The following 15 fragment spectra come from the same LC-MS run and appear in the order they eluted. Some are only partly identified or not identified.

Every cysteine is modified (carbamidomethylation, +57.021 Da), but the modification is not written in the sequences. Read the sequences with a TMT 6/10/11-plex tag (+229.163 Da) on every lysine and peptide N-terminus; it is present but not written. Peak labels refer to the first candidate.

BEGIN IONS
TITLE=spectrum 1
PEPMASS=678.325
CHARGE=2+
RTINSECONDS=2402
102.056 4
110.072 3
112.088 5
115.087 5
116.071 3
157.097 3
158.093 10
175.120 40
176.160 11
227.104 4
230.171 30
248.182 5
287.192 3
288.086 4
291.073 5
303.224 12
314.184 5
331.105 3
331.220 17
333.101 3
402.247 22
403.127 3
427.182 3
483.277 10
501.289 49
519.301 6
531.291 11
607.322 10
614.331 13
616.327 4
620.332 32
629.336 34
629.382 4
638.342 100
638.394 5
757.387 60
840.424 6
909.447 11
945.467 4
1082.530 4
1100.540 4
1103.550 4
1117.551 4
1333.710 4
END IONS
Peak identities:
ion	m/z
y1	175.120
y4	402.247
y5	531.291
y7	757.387
b1	331.220
y1-NH3	158.093
y3-NH3	314.184
y8-H3PO4	840.424
b3-H3PO4	501.289
a1	303.224
parent-H3PO4++	629.336
internal GV	157.097
internal PE	227.104
internal PEEA	427.182
imm(E)	102.056
imm(R-NH3)	112.088
intact tag	230.171
Interpretation: TST(ph)PEEAGVR - 75%
Neutral mass: 1354.635 Da

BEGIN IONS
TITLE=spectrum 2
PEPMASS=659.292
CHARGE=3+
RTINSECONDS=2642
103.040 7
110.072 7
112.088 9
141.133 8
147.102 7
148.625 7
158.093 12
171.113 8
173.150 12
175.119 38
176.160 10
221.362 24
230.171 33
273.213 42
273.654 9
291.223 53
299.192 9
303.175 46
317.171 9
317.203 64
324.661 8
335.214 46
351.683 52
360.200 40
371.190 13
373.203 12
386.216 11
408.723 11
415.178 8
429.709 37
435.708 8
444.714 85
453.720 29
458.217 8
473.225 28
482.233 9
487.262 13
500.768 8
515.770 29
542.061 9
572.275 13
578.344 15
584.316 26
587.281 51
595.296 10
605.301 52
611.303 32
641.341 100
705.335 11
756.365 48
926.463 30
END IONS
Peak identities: -
Interpretation: unknown
Neutral mass: 1974.854 Da

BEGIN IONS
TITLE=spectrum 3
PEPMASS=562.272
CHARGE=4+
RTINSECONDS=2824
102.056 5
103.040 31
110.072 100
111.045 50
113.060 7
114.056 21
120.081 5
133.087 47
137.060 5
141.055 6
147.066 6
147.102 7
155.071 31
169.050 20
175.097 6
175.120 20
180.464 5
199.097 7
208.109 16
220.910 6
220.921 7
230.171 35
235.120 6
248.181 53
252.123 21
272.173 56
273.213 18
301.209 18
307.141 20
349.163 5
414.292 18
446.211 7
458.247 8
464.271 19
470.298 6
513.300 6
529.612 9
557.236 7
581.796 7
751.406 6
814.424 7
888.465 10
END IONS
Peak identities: -
Interpretation: none found
Neutral mass: 2245.059 Da

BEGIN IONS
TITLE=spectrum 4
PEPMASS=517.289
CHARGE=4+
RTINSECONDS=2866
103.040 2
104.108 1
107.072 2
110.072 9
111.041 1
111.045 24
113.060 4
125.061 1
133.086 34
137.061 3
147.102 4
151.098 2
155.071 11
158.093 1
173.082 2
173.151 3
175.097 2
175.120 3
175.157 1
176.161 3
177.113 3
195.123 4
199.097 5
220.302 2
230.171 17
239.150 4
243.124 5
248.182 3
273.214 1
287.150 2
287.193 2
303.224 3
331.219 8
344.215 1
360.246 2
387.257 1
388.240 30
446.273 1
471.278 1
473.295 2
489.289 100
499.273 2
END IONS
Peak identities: -
Interpretation: unassigned
Neutral mass: 2065.127 Da

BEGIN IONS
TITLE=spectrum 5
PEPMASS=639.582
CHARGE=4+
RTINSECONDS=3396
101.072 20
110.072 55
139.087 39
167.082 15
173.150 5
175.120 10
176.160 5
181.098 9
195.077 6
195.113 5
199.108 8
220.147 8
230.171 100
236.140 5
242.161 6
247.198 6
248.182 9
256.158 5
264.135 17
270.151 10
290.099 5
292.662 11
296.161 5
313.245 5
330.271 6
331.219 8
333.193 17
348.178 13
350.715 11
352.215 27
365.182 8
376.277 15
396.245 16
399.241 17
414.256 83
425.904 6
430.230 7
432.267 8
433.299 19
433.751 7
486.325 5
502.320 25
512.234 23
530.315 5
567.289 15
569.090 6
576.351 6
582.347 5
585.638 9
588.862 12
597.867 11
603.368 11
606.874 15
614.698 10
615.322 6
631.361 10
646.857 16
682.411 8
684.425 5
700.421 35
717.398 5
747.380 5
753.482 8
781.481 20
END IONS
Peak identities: -
Interpretation: unassigned
Neutral mass: 2554.299 Da

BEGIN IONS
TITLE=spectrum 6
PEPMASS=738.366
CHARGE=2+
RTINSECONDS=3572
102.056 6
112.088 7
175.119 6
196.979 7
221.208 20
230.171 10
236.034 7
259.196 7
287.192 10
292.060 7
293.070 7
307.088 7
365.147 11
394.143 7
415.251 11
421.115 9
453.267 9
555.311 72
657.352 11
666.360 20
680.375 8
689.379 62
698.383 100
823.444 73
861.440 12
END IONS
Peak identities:
ion	m/z
y1	175.119
y9	823.444
b1	287.192
b2	415.251
b4-H3PO4	555.311
a1	259.196
parent-H3PO4++	689.379
imm(R-NH3)	112.088
intact tag	230.171
Interpretation: GQGT(ph)PPSGPGVGR - 70%
Neutral mass: 1474.717 Da

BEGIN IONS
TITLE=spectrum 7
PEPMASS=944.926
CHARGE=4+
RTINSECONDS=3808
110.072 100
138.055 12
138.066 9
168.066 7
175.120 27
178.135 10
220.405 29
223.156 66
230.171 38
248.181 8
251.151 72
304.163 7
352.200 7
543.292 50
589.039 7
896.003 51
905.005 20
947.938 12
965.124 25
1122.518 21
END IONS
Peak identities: -
Interpretation: no confident match
Neutral mass: 3775.675 Da

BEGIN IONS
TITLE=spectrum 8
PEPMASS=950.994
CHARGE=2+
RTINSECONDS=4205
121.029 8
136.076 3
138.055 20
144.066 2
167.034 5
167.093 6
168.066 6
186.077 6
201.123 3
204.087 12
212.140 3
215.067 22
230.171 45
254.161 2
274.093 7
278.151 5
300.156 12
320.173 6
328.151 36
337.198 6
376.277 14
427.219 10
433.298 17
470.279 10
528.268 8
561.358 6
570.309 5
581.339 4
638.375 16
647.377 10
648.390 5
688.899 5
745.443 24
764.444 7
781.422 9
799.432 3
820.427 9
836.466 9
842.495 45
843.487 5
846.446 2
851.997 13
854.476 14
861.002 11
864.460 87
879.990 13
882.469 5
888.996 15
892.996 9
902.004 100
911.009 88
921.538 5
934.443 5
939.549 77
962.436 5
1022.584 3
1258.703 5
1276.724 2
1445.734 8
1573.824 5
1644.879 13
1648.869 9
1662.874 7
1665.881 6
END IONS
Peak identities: -
Interpretation: unassigned
Neutral mass: 1899.973 Da

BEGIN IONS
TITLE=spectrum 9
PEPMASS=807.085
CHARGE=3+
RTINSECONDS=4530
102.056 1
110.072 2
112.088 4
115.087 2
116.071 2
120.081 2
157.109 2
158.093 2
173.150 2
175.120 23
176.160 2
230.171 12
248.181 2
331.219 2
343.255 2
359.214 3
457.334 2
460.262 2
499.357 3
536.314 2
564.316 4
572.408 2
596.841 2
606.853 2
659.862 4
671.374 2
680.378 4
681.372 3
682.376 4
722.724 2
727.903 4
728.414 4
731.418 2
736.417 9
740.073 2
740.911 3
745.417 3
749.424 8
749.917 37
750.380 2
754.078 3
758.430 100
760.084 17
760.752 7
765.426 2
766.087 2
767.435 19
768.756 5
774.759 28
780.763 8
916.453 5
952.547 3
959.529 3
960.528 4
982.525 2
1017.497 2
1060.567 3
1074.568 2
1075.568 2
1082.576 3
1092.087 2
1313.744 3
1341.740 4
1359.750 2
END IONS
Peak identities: -
Interpretation: none found
Neutral mass: 2418.233 Da

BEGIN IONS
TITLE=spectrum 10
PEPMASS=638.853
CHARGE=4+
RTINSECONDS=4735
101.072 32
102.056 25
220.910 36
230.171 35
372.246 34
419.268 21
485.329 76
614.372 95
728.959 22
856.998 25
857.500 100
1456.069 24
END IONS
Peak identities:
ion	m/z
b2	372.246
b3	485.329
b4	614.372
y11-H3PO4++	856.998
imm(Q)	101.072
imm(E)	102.056
intact tag	230.171
Interpretation: AALEQPCEGS(ph)LTRPKK - 45%; alternatively AALEQPCEGSLT(ph)RPKK - 40%
Same sequence; the site is what is uncertain.
Taxon: Mus musculus; Neutral mass: 2551.383 Da

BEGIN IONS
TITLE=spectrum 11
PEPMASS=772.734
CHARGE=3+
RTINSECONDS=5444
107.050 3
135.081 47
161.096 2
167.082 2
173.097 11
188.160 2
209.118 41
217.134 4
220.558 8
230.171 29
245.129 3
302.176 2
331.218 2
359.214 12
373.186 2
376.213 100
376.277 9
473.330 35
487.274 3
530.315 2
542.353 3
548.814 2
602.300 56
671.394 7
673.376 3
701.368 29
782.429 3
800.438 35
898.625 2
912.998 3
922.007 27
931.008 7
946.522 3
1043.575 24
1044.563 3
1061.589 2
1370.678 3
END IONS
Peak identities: -
Interpretation: unidentified
Neutral mass: 2315.180 Da

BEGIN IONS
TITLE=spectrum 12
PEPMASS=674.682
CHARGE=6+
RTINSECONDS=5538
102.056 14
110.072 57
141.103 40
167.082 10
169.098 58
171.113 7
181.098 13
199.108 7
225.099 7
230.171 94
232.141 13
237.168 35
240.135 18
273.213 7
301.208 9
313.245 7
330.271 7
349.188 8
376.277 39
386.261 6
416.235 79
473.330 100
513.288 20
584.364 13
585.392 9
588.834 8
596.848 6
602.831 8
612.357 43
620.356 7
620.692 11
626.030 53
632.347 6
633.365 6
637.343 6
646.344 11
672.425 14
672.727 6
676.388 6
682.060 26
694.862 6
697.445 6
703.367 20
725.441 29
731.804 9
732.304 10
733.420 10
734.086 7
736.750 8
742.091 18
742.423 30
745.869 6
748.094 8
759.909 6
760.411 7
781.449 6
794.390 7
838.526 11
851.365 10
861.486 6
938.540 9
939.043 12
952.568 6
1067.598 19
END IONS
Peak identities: -
Interpretation: not identified
Neutral mass: 4042.048 Da

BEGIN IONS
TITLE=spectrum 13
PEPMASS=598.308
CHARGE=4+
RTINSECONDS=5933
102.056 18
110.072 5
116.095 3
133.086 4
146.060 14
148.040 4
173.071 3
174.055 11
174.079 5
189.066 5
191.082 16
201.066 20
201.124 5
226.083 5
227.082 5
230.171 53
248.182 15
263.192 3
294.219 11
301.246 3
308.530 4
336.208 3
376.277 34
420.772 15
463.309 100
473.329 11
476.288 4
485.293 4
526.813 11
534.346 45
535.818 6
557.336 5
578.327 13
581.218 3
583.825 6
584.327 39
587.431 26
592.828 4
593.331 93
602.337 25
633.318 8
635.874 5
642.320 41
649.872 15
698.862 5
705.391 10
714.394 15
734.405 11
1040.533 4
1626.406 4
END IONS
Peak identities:
ion	m/z
y1	376.277
y2	463.309
b1	587.431
b1++	294.219
imm(E)	102.056
imm(H)	110.072
intact tag	230.171
Interpretation: KDHCEHQGTSSSDSK - 70%
Neutral mass: 2389.203 Da

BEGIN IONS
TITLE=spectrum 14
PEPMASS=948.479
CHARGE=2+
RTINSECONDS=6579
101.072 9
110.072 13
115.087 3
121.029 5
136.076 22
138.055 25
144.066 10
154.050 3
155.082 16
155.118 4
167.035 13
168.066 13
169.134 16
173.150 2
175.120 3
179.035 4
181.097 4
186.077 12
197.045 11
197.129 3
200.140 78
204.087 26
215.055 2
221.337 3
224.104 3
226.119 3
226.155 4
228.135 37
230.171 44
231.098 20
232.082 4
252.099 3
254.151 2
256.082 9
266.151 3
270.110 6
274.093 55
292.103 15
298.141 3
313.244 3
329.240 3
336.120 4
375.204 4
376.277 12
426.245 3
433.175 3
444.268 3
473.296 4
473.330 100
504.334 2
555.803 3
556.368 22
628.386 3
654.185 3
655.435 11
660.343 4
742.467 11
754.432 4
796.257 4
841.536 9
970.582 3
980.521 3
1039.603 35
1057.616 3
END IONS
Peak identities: -
Interpretation: no peptide assigned
Neutral mass: 1894.943 Da

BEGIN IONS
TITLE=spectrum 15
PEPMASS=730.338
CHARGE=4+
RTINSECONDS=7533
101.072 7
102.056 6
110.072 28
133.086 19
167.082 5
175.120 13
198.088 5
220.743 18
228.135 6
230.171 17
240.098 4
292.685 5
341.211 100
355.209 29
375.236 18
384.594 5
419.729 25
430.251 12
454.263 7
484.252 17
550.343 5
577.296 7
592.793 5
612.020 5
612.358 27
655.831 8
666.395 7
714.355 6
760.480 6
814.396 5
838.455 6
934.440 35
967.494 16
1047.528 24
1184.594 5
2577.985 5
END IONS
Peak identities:
ion	m/z
y1	175.120
y3	375.236
b5	838.455
b5++	419.729
b6	967.494
b6++	484.252
imm(Q)	101.072
imm(E)	102.056
imm(H)	110.072
intact tag	230.171
Interpretation: M(ox)NHLPEHM(ox)ENTLTGSQS(ph)SHASLR - 15%; alternatively M(ox)NHLPEHM(ox)ENTLTGSQSS(ph)HASLR - 15%; alternatively M(ox)NHLPEHM(ox)ENTLTGS(ph)QSSHASLR - 10%; alternatively M(ox)NHLPEHM(ox)ENT(ph)LTGSQSSHASLR - 5%
Same sequence; the site is what is uncertain.
Neutral mass: 2917.323 Da

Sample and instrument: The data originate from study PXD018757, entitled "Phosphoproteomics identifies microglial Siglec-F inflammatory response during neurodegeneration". Biological source: Mus musculus. Conditions of this sample: method: TMT labelled, phosphopeptide enrichment, LC-MS/MS. Enzymatic digestion was performed using trypsin. These are HCD spectra.